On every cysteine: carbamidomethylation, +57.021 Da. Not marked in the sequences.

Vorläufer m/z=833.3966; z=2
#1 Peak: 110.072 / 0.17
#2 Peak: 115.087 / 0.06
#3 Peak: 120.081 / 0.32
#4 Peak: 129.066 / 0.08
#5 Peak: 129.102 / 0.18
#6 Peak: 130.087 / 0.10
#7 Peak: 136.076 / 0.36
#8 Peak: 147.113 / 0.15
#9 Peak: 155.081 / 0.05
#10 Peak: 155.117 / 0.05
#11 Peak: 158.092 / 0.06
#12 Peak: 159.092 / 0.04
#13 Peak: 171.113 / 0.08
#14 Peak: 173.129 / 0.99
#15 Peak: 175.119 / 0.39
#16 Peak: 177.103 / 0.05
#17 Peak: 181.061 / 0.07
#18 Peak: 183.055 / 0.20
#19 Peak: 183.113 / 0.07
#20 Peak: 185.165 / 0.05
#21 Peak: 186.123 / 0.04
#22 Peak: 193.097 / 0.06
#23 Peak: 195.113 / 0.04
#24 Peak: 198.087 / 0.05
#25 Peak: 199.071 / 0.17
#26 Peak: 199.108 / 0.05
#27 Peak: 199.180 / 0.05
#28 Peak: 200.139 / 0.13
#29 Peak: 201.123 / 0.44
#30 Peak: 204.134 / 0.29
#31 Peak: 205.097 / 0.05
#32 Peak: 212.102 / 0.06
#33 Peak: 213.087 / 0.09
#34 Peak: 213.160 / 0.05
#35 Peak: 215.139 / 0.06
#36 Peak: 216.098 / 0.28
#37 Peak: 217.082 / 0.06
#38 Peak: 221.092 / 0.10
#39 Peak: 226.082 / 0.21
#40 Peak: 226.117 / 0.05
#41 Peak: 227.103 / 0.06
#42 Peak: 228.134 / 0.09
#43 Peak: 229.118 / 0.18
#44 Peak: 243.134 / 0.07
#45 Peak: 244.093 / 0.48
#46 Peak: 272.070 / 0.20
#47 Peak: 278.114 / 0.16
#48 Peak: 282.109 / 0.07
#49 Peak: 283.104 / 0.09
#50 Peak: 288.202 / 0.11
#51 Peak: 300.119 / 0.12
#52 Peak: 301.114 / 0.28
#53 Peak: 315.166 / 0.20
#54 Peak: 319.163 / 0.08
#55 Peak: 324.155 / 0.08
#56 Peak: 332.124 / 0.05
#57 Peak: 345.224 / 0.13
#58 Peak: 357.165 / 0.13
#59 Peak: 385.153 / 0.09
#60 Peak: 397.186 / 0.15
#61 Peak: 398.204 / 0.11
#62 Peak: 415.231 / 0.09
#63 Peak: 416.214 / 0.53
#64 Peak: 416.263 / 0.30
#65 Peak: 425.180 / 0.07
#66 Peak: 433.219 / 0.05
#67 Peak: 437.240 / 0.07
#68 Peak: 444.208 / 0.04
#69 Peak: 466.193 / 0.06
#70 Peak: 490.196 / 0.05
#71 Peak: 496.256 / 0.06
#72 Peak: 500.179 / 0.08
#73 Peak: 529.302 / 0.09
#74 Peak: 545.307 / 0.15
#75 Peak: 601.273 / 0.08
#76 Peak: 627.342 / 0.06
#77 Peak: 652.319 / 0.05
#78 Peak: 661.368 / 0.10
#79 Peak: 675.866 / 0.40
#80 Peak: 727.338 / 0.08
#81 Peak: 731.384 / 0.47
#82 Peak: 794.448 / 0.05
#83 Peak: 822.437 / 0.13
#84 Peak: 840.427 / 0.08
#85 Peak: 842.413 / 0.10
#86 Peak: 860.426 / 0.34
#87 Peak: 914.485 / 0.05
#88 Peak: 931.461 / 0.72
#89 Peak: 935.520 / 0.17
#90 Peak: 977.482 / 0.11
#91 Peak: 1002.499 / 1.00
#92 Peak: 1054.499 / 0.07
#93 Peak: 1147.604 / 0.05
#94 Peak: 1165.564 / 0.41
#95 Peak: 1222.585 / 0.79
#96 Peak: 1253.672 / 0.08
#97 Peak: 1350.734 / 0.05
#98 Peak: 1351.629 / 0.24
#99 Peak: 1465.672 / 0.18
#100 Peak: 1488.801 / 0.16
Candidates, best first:
1. SINEGYAAEWEAGLR (99%)
Modifications: none | Chemical formula: C73H108N20O25 | Precursor error: -0.5 ppm | Matched intensity: 61% | Termini: one end was not made by the enzyme
Peak labels:
1002.499	y9+
173.129	a2+
1222.585	y11+
931.461	y8+
416.214	a4+
244.093	int. NE
731.384	y6+
201.123	b2+
1165.564	y10+
175.119	y1+
136.076	imm(Y)
860.426	y7+
416.263	y4+
301.114	int. NEG
216.098	int. NE-CO
1351.629	y12+
226.082	int. NE-H2O
315.166	b3+
1465.672	y13+
545.307	y5+
345.224	y3+
200.139	int. IN-CO
288.202	y2+
221.092	int. GY
842.413	y7-H2O+
228.134	int. IN
283.104	int. NEG-H2O
129.066	int. AG
171.113	int. GL
183.113	b2-H2O+
158.092	y1-NH3+
193.097	int. GY-CO
159.092	imm(W)
444.208	b4+

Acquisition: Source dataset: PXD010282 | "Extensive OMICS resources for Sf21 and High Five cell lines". Organisms in this study: Spodoptera frugiperda and Trichoplusia ni. Conditions of this sample: strain: Sf21; material: cells; extract: tryptic peptides, high pH reversed-phase prefractionated; method: MaxQuant Andromeda peak list, HCD FTMS. Cleaved with trypsin. The peak lists were processed by MaxQuant, which moves fragments of known charge to their 1+ m/z.